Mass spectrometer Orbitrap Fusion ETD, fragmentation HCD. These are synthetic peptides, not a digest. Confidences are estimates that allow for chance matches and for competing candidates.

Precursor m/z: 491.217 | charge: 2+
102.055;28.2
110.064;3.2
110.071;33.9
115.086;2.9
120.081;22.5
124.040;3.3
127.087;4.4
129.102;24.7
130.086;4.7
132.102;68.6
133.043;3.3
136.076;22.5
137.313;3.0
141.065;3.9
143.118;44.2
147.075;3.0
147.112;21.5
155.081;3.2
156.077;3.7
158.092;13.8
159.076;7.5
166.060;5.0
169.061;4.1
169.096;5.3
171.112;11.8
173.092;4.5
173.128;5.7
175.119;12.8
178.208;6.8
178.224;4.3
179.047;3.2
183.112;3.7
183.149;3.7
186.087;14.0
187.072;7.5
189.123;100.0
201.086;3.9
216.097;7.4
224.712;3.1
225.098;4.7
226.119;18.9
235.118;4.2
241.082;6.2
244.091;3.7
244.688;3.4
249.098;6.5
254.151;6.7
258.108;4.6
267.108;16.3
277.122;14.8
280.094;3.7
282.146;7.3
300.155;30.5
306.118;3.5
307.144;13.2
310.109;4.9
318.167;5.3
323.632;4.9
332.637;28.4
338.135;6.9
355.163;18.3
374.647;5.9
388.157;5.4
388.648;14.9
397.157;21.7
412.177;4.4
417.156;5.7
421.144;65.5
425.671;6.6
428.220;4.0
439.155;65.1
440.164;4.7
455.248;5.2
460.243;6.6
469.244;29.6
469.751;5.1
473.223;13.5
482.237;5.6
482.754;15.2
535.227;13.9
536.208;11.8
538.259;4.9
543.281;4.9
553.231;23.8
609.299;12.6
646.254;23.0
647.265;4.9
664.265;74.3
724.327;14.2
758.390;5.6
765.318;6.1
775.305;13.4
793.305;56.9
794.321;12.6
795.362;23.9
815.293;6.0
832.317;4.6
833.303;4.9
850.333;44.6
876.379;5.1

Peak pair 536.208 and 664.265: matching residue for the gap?
The residue mass of glutamine (Q) is 128.059, which matches the gap of 128.057.

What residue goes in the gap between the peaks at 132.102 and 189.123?
The gap amounts to 57.021; the matching residue is glycine (G) at residue mass 57.021.

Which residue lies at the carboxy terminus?
L/I, leucine or isoleucine.

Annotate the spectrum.
mz,ion
102.055,a1+
110.071,imm. H
132.102,y1+
159.076,internal EG-CO
169.061,internal EG-H2O
171.112,y2-H2O+
187.072,internal EG
189.123,y2+
226.119,internal PQ
249.098,b2-H2O+
258.108,internal QE
267.108,b2+
300.155,y3-H2O+
306.118,b3-H2O+
310.109,internal HGD
318.167,y3+
323.632,b6-H2O++
332.637,b6++
355.163,internal PQE
388.157,b7-H2O++
388.648,b7-NH3++
397.157,b7++
412.177,internal PQEG
417.156,b8-NH3++
421.144,b4-H2O+
425.671,b8++
428.220,y4-H2O+
439.155,b4+
440.164,b4+ iso1
536.208,b5+
543.281,y5+
646.254,b6-H2O+
647.265,b6-H2O+ iso1
664.265,b6+
765.318,a7+
775.305,b7-H2O+
793.305,b7+
794.321,b7+ iso1
832.317,b8-H2O+
833.303,b8-NH3+
850.333,b8+

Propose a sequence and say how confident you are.
- EHGDPQEGL | confident

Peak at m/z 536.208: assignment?
The signal at m/z 536.208 is annotated b5+: the first 5 residues (EHGDP), charge 1+.

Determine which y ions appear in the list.
y1, y2, y3 and y5.

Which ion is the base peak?
m/z 189.123 is y2+: the last 2 residues (GL), charge 1+.

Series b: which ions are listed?
b2, b4, b5, b6, b7 and b8.